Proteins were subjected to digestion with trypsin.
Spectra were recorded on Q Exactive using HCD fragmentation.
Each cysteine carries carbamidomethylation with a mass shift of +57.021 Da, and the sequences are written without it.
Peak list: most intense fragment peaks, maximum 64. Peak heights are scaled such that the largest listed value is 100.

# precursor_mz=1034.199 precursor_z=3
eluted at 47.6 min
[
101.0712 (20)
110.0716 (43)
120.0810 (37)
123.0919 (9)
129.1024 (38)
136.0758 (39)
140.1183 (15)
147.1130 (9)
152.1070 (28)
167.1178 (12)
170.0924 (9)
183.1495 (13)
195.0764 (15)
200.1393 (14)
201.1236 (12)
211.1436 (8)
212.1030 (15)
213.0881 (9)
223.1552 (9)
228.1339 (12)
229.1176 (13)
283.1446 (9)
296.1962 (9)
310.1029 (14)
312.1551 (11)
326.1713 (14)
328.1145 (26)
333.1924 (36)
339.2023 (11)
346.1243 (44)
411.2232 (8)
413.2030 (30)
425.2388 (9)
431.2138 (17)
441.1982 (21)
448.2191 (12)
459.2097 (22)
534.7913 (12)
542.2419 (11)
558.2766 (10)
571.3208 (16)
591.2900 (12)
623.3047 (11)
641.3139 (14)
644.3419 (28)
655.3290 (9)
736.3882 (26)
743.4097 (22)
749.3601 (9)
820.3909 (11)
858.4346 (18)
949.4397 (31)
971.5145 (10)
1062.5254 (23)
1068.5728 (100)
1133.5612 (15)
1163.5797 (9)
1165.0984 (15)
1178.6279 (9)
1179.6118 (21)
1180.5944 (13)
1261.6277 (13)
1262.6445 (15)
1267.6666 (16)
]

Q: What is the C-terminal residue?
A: K, that is, lysine.

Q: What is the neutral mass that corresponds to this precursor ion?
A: It is 3099.575 Da, since (m/z − 1.00728) × 3 gives that value.

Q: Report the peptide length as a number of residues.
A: Peptide length = 27 residues.

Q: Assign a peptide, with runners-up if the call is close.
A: ETDIVTLPIQHDSAAELAQPLDVK[Crotonyl]DWK (near certain)

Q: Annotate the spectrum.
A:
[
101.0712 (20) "immonium Q"
110.0716 (43) "immonium H"
120.0810 (37) "unknown"
123.0919 (9) "unknown"
129.1024 (38) "y1-H2O"
136.0758 (39) "unknown"
140.1183 (15) "unknown"
147.1130 (9) "y1"
152.1070 (28) "unknown"
167.1178 (12) "unknown"
170.0924 (9) "unknown"
183.1495 (13) "int(LP-CO)"
195.0764 (15) "unknown"
200.1393 (14) "unknown"
201.1236 (12) "int(VT)"
211.1436 (8) "int(LP)"
212.1030 (15) "unknown"
213.0881 (9) "b2-H2O"
223.1552 (9) "unknown"
228.1339 (12) "unknown"
229.1176 (13) "int(DI)"
283.1446 (9) "unknown"
296.1962 (9) "int(VK[Crotonyl])"
310.1029 (14) "unknown"
312.1551 (11) "int(K[Crotonyl]D)"
326.1713 (14) "int(PLD)"
328.1145 (26) "b3-H2O"
333.1924 (36) "y2"
339.2023 (11) "int(PIQ)"
346.1243 (44) "b3"
411.2232 (8) "int(DVK[Crotonyl])"
413.2030 (30) "unknown"
425.2388 (9) "int(PLDV)"
431.2138 (17) "a4"
441.1982 (21) "b4-H2O"
448.2191 (12) "y3"
459.2097 (22) "b4"
534.7913 (12) "y8 2+"
542.2419 (11) "unknown"
558.2766 (10) "b5"
571.3208 (16) "unknown"
591.2900 (12) "int(PIQHD)"
623.3047 (11) "unknown"
641.3139 (14) "b6-H2O"
644.3419 (28) "y4"
655.3290 (9) "unknown"
736.3882 (26) "int(PLDVK[Crotonyl]D)"
743.4097 (22) "y5"
749.3601 (9) "unknown"
820.3909 (11) "unknown"
858.4346 (18) "y6"
949.4397 (31) "unknown"
971.5145 (10) "y7"
1062.5254 (23) "unknown"
1068.5728 (100) "y8"
1133.5612 (15) "unknown"
1163.5797 (9) "unknown"
1165.0984 (15) "y20 2+"
1178.6279 (9) "y9-H2O"
1179.6118 (21) "unknown"
1180.5944 (13) "unknown"
1261.6277 (13) "unknown"
1262.6445 (15) "unknown"
1267.6666 (16) "y10"
]

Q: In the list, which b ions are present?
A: b3, b4 and b5.

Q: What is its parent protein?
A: Respiratory nitrate reductase 1 alpha chain (narG, P09152), residues 845 to 871.

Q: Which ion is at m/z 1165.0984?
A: At m/z 1165.0984 the ion is y20 2+, which denotes the last 20 residues (PIQHDSAAELAQPLDVKDWK), charge 2+.

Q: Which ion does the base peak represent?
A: m/z 1068.5728, ion y8, the last 8 residues (PLDVKDWK), charge 1+.